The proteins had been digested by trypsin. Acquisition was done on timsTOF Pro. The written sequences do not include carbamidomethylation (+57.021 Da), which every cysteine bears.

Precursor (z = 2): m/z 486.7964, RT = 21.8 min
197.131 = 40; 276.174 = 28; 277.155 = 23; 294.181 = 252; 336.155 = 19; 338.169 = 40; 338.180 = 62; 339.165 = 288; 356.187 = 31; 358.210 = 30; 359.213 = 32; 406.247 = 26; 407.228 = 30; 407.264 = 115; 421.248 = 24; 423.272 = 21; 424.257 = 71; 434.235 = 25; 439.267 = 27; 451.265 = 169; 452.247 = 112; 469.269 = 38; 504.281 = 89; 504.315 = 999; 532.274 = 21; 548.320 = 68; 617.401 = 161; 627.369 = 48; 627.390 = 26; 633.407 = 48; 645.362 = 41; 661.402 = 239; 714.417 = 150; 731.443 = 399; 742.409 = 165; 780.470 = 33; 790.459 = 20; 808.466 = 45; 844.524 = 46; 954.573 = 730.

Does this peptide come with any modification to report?
No modifications to list.

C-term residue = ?
Lysine, i.e. K.

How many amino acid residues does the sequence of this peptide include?
A total of 8 residues.

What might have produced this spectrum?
{"QLNLPLFK": "99%"}

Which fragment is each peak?
| m/z | ion |
|---|---|
| 504.315 | y_4 |
| 731.443 | y_6 |
| 339.165 | b_3-17 |
| 294.181 | y_2 |
| 661.402 | b_6-18 |
| 451.265 | b_4-18 |
| 617.401 | y_5 |
| 714.417 | y_6-17 |
| 407.264 | y_3 |
| 452.247 | b_4-17 |
| 548.320 | b_5-18 |
| 338.180 | b_3-18 |
| 844.524 | y_7 |
| 808.466 | b_7-18 |
| 469.269 | b_4 |
| 356.187 | b_3 |
| 358.210 | int PLF |
| 277.155 | y_2-17 |

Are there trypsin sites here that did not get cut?
No missed sites.